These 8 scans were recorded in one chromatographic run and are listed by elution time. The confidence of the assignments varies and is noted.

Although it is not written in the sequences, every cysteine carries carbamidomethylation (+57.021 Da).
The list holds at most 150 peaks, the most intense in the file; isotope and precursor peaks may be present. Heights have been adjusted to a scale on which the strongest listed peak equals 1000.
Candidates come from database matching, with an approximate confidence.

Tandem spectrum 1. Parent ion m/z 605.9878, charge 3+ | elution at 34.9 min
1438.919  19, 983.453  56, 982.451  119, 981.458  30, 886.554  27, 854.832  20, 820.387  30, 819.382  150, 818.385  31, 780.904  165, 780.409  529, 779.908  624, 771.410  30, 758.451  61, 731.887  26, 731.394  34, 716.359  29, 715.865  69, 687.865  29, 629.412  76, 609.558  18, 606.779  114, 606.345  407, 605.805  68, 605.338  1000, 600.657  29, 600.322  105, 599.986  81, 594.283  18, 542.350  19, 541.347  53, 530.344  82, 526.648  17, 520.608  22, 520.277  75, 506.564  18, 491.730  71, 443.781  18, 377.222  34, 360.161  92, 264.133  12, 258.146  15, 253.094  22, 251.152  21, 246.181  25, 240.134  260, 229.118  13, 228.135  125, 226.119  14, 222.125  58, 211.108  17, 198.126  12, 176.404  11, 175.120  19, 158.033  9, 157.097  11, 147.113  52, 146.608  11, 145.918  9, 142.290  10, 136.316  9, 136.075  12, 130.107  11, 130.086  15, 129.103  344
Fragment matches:
  129.103 y1-H2O
  130.086 y1-NH3
  130.107 y1-H2O+i
  147.113 y1
  157.097 int. VG
  211.108 int. EV-H2O
  228.135 int. GGL
  229.118 int. EV
  240.134 b2-H2O
  258.146 b2
  443.781 y8(2+)
  520.277 y14(3+)
  520.608 y14(3+)+i
  530.344 y5
  594.283 b10(2+)
  599.986 precursor-H2O(3+)
  600.322 precursor-NH3(3+)
  600.657 precursor-NH3(3+)+i
  629.412 y6
  687.865 y12(2+)
  731.394 y13(2+)
  758.451 y7
  771.410 y14-NH3(2+)
  779.908 y14(2+)
  780.409 y14(2+)+i
  780.904 y14(2+)+2i
  886.554 y8
Ranked matches:
  EKPSTEEEKEVGGLRK | firm

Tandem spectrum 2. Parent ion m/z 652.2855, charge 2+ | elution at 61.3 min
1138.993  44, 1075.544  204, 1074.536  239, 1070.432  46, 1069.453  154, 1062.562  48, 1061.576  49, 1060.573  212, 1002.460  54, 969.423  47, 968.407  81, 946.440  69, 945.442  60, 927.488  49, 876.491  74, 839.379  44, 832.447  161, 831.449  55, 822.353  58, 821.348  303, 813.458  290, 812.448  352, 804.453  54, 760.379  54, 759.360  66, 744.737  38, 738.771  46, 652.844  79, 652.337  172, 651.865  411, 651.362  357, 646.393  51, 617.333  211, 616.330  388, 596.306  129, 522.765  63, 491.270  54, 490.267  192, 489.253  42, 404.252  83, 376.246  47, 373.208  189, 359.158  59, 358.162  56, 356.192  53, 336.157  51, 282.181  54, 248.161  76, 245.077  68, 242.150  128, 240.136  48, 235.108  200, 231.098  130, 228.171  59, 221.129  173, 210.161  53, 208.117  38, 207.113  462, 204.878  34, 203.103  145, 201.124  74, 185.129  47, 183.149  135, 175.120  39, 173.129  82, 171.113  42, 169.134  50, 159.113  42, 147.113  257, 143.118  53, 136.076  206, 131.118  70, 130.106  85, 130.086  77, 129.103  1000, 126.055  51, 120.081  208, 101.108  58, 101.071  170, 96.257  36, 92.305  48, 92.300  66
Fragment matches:
  101.108 immonium K
  120.081 immonium F
  129.103 y1-H2O
  130.086 y1-NH3
  130.106 y1-H2O+i
  147.113 y1
  207.113 a2
  208.117 a2+i
  235.108 b2
  336.157 b3
  373.208 y3
  821.348 y7
  822.353 y7+i
  968.407 y8
  1069.453 y9
Ranked matches:
  SFTFSCSNPEK | firm

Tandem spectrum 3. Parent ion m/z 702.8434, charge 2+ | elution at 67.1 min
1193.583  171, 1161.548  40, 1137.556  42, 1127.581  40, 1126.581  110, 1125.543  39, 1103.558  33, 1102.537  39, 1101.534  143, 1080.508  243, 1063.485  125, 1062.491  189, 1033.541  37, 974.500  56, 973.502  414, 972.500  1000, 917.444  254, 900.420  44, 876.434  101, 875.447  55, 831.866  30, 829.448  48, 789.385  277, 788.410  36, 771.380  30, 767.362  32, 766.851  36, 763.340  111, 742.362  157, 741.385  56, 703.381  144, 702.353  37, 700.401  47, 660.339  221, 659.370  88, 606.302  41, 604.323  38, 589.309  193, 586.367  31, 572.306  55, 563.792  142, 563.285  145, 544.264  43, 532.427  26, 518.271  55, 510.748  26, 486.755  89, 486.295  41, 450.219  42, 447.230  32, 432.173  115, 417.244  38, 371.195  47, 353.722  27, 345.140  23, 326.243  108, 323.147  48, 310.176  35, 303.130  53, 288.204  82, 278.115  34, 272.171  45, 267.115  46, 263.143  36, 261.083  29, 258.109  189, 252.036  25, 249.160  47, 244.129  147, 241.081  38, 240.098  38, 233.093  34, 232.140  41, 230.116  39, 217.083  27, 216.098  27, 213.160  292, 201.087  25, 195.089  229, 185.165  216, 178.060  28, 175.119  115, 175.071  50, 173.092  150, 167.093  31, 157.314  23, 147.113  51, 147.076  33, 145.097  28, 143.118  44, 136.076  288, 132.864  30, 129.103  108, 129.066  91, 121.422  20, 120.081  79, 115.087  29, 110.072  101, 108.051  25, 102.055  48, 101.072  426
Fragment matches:
  102.055 immonium E
  145.097 a2
  173.092 b2
  175.119 y1
  244.129 b3
  288.204 y2
  763.340 y6
  876.434 y7
  1062.491 y9
  1063.485 y9+i
  1161.548 y10
Ranked matches:
  TAAVGEICEEGLR | good
Probably co-isolated: LVLYQEAAATNGR/2 at m/z 703.38, with b2 213.160, y2 232.140, b3 326.243, y4 447.230, y5 518.271, y6 589.309, y7 660.339, y8 789.385, y9 917.444, y10 1080.508

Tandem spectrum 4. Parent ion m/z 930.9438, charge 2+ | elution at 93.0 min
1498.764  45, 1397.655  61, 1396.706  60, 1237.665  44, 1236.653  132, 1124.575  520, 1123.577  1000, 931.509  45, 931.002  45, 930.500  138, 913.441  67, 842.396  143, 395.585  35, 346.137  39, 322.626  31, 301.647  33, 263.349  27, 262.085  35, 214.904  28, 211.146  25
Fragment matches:
  211.146 int. LP
  262.085 int. TC
  346.137 b3-H2O
  842.396 y7
  913.441 y8
  1123.577 y10
  1124.575 y10+i
  1236.653 y11
  1237.665 y11+i
  1396.706 y12
Ranked matches:
  FDTTCLPLASTTQYSR | good

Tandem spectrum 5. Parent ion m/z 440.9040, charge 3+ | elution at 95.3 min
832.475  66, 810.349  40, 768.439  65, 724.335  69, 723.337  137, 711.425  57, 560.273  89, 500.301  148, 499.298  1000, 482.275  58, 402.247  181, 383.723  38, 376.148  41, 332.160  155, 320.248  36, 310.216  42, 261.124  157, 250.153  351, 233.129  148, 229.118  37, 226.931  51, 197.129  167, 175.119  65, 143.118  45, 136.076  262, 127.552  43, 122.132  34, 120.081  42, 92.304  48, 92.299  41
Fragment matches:
  136.076 immonium Y
  175.119 y1
  197.129 int. VP
  229.118 b2
  233.129 int. PY-CO
  250.153 y4(2+)
  261.124 int. PY
  332.160 int. PYA
  376.148 int. DPY
  402.247 y3
  482.275 y4-NH3
  499.298 y4
  500.301 y4+i
  560.273 b5
  723.337 b6
  724.335 b6+i
  832.475 y7
Ranked matches:
  LDPYAYVPLNR | firm

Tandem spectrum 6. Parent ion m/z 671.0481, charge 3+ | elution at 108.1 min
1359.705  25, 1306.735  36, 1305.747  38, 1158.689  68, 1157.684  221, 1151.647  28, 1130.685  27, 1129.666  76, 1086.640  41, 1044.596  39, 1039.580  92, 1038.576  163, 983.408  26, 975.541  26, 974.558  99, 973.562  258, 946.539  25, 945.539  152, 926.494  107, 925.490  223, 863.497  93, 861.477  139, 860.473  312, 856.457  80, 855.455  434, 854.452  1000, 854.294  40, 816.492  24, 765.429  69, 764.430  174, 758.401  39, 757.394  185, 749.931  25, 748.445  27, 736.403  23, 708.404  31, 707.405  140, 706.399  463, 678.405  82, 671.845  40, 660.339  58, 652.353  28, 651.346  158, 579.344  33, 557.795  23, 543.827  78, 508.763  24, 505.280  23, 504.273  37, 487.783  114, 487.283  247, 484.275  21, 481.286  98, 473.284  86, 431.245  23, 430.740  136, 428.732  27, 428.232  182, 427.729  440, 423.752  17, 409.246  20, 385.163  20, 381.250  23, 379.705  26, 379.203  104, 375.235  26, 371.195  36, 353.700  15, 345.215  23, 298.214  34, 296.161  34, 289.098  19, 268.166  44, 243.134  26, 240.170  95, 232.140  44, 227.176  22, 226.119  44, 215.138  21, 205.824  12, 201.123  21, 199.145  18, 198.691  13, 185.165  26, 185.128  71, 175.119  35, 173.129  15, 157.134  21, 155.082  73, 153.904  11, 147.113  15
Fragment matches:
  155.082 int. PG
  157.134 int. LA-CO
  175.119 y1
  185.128 int. LA
  215.138 int. LE-CO
  226.119 int. PQ
  227.176 int. IL
  232.140 y2
  243.134 int. LE
  268.166 int. PGI
  298.214 int. ILA
  353.700 b6(2+)
  379.203 y6(2+)
  379.705 y6(2+)+i
  381.250 int. PGIL
  427.729 y7(2+)
  428.232 y7(2+)+i
  428.732 y7(2+)+2i
  430.740 b8(2+)
  431.245 b8(2+)+i
  481.286 b4
  487.283 b9(2+)
  487.783 b9(2+)+i
  543.827 b10(2+)
  579.344 b11(2+)
  660.339 y5
  678.405 a6
  706.399 b6
  707.405 b6+i
  708.404 b6+2i
  757.394 y6
  758.401 y6+i
  854.452 y7
  855.455 y7+i
  856.457 y7+2i
  860.473 b8
  861.477 b8+i
  925.490 y8
  926.494 y8+i
  973.562 b9
  974.558 b9+i
  1038.576 y9
  1039.580 y9+i
  1086.640 b10
  1151.647 y10
  1157.684 b11
  1158.689 b11+i
  1305.747 y12
Ranked matches:
  RPNLPQPGILAPPWLEGR | firm

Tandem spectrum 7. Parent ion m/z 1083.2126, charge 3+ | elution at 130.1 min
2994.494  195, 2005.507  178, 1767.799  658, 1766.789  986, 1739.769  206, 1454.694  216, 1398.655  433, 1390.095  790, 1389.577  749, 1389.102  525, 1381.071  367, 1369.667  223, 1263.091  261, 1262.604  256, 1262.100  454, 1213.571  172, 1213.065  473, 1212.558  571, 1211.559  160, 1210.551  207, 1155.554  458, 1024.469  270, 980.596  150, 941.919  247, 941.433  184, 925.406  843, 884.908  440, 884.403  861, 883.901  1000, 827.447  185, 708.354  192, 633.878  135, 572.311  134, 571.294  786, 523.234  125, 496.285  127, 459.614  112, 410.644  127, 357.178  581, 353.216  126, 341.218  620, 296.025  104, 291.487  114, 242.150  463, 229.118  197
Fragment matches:
  229.118 int. ID
  242.150 int. LQ
  341.218 b3
  571.294 y5
  708.354 y6
  883.901 y16(2+)
  884.403 y16(2+)+i
  884.908 y16(2+)+2i
  925.406 y8
  941.433 y17(2+)
  1024.469 y9
  1210.551 y10
  1211.559 y10+i
  1212.558 y22(2+)
  1213.065 y22(2+)+i
  1213.571 y22(2+)+2i
  1262.100 y23(2+)
  1262.604 y23(2+)+i
  1766.789 y16
  1767.799 y16+i
Ranked matches:
  VLQLGTLVDNLSIDPSSGDIWVGCHPNGQR | good

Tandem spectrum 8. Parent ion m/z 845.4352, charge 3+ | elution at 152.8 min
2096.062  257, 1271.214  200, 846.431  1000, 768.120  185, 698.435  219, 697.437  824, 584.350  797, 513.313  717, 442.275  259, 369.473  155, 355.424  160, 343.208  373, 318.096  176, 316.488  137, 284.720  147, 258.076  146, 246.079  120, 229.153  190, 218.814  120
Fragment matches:
  343.208 y3
  442.275 y4
  513.313 y5
  584.350 y6
  697.437 y7
  698.435 y7+i
Ranked matches:
  LLEQGCTDFTTDLETILAAVPAR | tentative

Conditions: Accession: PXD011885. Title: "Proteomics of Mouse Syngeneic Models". Biological source: Mus musculus. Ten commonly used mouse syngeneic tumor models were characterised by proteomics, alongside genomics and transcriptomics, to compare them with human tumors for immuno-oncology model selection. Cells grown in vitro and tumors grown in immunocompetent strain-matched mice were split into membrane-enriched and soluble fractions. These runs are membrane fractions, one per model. Experimental condition: strain: EMT6; tumor type: breast cancer; extract: membrane-enriched fraction. The proteins were cleaved with trypsin. Spectra were acquired by HCD fragmentation; the instrument was Q Exactive.